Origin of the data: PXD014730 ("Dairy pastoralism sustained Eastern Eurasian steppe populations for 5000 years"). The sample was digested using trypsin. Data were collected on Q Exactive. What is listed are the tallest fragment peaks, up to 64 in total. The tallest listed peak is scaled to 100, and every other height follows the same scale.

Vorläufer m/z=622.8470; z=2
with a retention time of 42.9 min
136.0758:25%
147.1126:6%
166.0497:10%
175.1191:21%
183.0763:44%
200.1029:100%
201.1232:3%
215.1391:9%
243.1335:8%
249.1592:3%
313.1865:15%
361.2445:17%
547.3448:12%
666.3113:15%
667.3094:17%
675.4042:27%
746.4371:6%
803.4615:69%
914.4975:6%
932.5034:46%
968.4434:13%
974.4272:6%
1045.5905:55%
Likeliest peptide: AQLEGAGATVSLK
Est. probability: 0.99
Also possible: n/a
PTMs: none
Formula: C53H93N15O19
Intensity explained: 76%
Cleavages seen: 7 of 12
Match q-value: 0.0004
Assigned peaks:
136.0758:25% ?
147.1126:6% y1
166.0497:10% ?
175.1191:21% ?
183.0763:44% b2-NH3
200.1029:100% b2
201.1232:3% TV internal
215.1391:9% LE-CO internal
243.1335:8% LE internal
249.1592:3% ?
313.1865:15% b3
361.2445:17% ?
547.3448:12% y5
666.3113:15% ?
667.3094:17% ?
675.4042:27% y7
746.4371:6% y8
803.4615:69% y9
914.4975:6% y10-H2O
932.5034:46% y10
968.4434:13% ?
974.4272:6% ?
1045.5905:55% y11